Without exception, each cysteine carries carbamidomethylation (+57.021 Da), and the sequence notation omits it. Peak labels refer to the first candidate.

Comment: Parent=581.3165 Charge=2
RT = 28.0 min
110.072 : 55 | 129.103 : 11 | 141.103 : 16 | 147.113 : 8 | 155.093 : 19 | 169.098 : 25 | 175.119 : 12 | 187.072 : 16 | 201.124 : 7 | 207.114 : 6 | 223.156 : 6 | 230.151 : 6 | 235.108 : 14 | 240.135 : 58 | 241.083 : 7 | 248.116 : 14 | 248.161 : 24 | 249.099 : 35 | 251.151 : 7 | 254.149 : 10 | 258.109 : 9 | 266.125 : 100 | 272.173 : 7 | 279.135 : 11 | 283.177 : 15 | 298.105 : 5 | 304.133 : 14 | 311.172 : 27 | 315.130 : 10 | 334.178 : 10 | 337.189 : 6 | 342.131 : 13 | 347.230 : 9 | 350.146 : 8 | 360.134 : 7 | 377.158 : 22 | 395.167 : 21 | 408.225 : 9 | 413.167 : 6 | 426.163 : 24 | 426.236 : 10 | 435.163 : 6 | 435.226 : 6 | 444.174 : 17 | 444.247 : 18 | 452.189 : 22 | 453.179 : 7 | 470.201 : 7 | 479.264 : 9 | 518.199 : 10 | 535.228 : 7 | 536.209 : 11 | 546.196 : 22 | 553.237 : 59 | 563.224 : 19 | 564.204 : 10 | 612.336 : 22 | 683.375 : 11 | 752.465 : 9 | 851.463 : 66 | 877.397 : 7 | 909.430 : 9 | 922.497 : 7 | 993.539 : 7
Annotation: 147.113 y1 +K; 444.247 y4 +PAE; 612.336 y6 +AP; 683.375 y7 +A; 851.463 y9 +PA; 426.236 y9²⁺; 922.497 y10 +A; 993.539 y11 +A; 169.098 b2 +AP; 240.135 b3 +A; 311.172 b4 +A; 408.225 b5 +P; 479.264 b6 +A; 129.103 y1-H2O; 141.103 a2; 283.177 a4; 337.189 int. PAAP
Top hit: APAAPAAAPPAEK (prob. 0.99)
Modified residues: none
Molecular formula: C52H84N14O16
Calculated monoisotopic mass: 1160.6190 Da
Precursor error: -0.5 ppm
Source protein: Histone H1.2 (H1-2, P16403)
Position in protein: 5-17
Organism: Homo sapiens
Neutral mass: 1160.618 Da

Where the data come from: The sample under study is from Homo sapiens. MS/MS fragmentation: HCD.